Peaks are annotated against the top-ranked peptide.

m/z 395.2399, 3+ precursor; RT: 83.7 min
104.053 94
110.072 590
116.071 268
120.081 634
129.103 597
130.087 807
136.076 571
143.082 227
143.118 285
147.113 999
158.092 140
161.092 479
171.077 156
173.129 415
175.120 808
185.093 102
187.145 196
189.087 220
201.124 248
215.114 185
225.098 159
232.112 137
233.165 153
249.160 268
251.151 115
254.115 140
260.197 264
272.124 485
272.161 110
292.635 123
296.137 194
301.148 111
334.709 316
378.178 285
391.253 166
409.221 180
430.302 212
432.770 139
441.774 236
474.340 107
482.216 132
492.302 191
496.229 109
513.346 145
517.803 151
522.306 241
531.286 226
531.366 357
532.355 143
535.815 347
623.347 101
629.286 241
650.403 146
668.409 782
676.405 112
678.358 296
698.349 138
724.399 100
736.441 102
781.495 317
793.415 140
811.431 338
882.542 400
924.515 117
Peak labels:
mz,ion
147.113,y(1)
260.197,y(2)
187.145,y(3)^2
430.302,y(4)
668.409,y(6)
334.709,y(6)^2
781.495,y(7)
391.253,y(7)^2
882.542,y(8)
441.774,y(8)^2
492.302,y(9)^2
535.815,y(10)^2
201.124,b(2)
811.431,b(8)
924.515,b(9)
129.103,y(1)-H2O
130.087,y(1)-NH3
650.403,y(6)-H2O
432.770,y(8)-H2O^2
793.415,b(8)-H2O
173.129,a(2)
161.092,int(ST-CO)
171.077,int(ST-H2O)
189.087,int(ST)
251.151,int(LH)
272.161,int(TGL)
296.137,int(HTG)
409.221,int(LHTG)
110.072,imm. H
Proposed peptide: ISTTLHTGLIK, very strong, 99%
PTMs: none
Formula: C53H94N14O16
Error: +0.5 ppm
Bonds covered: 9 of 10
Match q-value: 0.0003
Measured neutral mass: 1182.698 Da

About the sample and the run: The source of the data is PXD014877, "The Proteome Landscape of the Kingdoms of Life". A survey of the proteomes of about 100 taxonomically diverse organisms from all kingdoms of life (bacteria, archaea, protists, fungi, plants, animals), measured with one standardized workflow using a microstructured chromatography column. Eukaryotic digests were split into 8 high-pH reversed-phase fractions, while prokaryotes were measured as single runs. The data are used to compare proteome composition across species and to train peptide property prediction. Experimental condition: organism: Gallus gallus; fraction: high-pH fraction 7. Proteins were digested with trypsin. Acquisition: HCD on Q Exactive.